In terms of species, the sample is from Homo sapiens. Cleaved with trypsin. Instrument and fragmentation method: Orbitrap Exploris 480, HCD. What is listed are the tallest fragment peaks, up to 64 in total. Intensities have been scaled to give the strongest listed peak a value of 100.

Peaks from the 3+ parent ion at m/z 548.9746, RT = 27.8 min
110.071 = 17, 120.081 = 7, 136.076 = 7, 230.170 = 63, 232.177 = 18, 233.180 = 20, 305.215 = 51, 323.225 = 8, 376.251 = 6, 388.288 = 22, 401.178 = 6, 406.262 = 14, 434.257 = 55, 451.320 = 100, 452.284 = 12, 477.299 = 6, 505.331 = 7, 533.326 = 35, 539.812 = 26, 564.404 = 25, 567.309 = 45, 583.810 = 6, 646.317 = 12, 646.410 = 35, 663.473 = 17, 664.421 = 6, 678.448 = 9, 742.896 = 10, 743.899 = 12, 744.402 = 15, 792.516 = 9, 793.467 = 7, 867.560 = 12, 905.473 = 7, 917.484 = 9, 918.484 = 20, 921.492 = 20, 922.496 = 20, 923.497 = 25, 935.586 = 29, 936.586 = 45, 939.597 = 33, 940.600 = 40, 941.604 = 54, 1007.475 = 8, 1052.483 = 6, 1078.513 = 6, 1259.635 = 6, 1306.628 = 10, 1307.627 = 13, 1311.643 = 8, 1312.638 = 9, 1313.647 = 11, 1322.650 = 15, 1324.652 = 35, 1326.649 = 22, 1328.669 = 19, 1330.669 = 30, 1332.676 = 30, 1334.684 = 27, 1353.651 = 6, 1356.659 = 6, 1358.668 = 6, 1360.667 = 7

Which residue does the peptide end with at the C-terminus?
K = lysine.

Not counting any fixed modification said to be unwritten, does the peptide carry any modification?
Yes, list a TMTpro tag on the N-terminus and a TMTpro tag on K9.

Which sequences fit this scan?
  [TMTpro]-FDERDGAVK[TMTpro] (prob. 99%)

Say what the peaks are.
451.320 y1
678.448 y4
793.467 y5
539.812 y7^2
452.284 b1
567.309 b2
1007.475 b6-NH3
1078.513 b7-NH3
120.081 F immonium
305.215 intact tag